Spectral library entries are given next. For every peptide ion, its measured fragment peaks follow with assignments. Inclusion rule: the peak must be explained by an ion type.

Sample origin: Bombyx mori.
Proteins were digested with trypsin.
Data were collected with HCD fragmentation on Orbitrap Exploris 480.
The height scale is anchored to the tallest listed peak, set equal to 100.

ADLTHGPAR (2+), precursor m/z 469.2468
```
picco 110.0715: 74 "imm. H"
picco 159.0774: 13 "a2"
picco 175.1205: 55 "y1"
picco 187.0718: 21 "b2"
picco 195.0882: 9 "internal HG"
picco 239.1140: 15 "internal TH"
picco 269.1490: 70 "y5^2"
picco 300.1570: 13 "b3"
picco 319.6723: 27 "y6^2"
picco 343.2096: 19 "y3"
picco 376.2172: 19 "y7^2"
picco 383.2030: 10 "y4-17"
picco 400.2318: 100 "y4"
picco 433.7297: 18 "y8^2"
picco 537.2905: 79 "y5"
picco 638.3387: 51 "y6"
picco 751.4261: 13 "y7"
```
P(correct): 99%

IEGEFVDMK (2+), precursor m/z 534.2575
```
picco 120.0810: 100 "imm. F"
picco 129.1025: 72 "y1-18"
picco 130.0864: 50 "y1-17"
picco 147.1130: 78 "y1"
picco 215.1394: 37 "a2"
picco 243.1357: 16 "b2"
picco 278.1542: 22 "y2"
picco 393.1819: 16 "y3"
picco 825.3785: 29 "y7"
picco 954.4285: 12 "y8"
```
P(correct): 99%

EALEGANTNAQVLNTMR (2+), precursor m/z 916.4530
```
picco 173.0925: 28 "a2"
picco 175.1194: 46 "y1"
picco 183.0768: 22 "b2-18"
picco 201.0874: 84 "b2"
picco 216.0985: 9 "internal NT"
picco 243.1346: 30 "internal LE"
picco 258.1083: 9 "internal EGA"
picco 296.1613: 29 "b3-18"
picco 300.1564: 22 "internal LEG"
picco 306.1604: 13 "y2"
picco 314.1723: 30 "b3"
picco 407.2077: 22 "y3"
picco 443.2171: 9 "b4"
picco 482.2256: 17 "b5-18"
picco 521.2515: 46 "y4"
picco 634.3359: 72 "y5"
picco 733.4059: 47 "y6"
picco 861.4630: 46 "y7"
picco 932.5007: 52 "y8"
picco 1029.5112: 8 "y9-17"
picco 1046.5436: 62 "y9"
picco 1147.5917: 57 "y10"
picco 1244.6136: 25 "y11-17"
picco 1261.6357: 87 "y11"
picco 1332.6733: 31 "y12"
picco 1372.6708: 22 "y13-17"
picco 1389.6953: 100 "y13"
picco 1501.7214: 13 "y14-17"
picco 1518.7356: 35 "y14"
```
P(correct): 99%

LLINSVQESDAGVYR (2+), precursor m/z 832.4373
```
picco 175.1194: 17 "y1"
picco 199.1810: 70 "a2"
picco 200.1398: 5 "internal IN-28"
picco 202.0832: 10 "internal NS"
picco 227.1759: 88 "b2"
picco 228.1348: 19 "internal IN"
picco 283.1409: 7 "internal NSV-18"
picco 297.1564: 14 "internal INS-18"
picco 301.1494: 7 "internal NSV"
picco 315.1670: 18 "internal INS"
picco 338.1830: 13 "y2"
picco 340.2600: 8 "b3"
picco 341.2192: 7 "internal LIN"
picco 414.2364: 5 "internal INSV"
picco 428.2509: 6 "internal LINS"
picco 454.3028: 5 "b4"
picco 494.2742: 10 "y4"
picco 565.3108: 44 "y5"
picco 680.3369: 11 "y6"
picco 767.3703: 39 "y7"
picco 878.4021: 5 "y8-18"
picco 896.4132: 48 "y8"
picco 1006.4619: 15 "y9-18"
picco 1007.4476: 24 "y9-17"
picco 1024.4719: 100 "y9"
picco 1123.5403: 46 "y10"
picco 1210.5739: 53 "y11"
picco 1306.6151: 6 "y12-18"
picco 1307.5951: 16 "y12-17"
picco 1324.6163: 79 "y12"
picco 1420.6769: 7 "y13-17"
picco 1437.7015: 26 "y13"
```
P(correct): 99%

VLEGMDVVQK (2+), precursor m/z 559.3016
```
picco 130.0863: 4 "y1-17"
picco 147.1134: 10 "y1"
picco 185.1652: 100 "a2"
picco 213.1602: 37 "b2"
picco 215.1394: 11 "internal LE-28"
picco 228.1350: 6 "internal VQ"
picco 243.1344: 10 "internal LE"
picco 257.1607: 10 "y2-18"
picco 258.1452: 16 "y2-17"
picco 275.1721: 18 "y2"
picco 304.0963: 6 "internal GMD"
picco 374.2410: 22 "y3"
picco 403.1629: 7 "internal GMDV"
picco 433.1375: 7 "internal EGMD"
picco 473.3117: 10 "y4"
picco 588.3384: 9 "y5"
picco 719.3787: 5 "y6"
picco 776.3996: 33 "y7"
picco 887.4313: 12 "y8-18"
picco 905.4406: 43 "y8"
picco 1018.5237: 8 "y9"
```
P(correct): 99%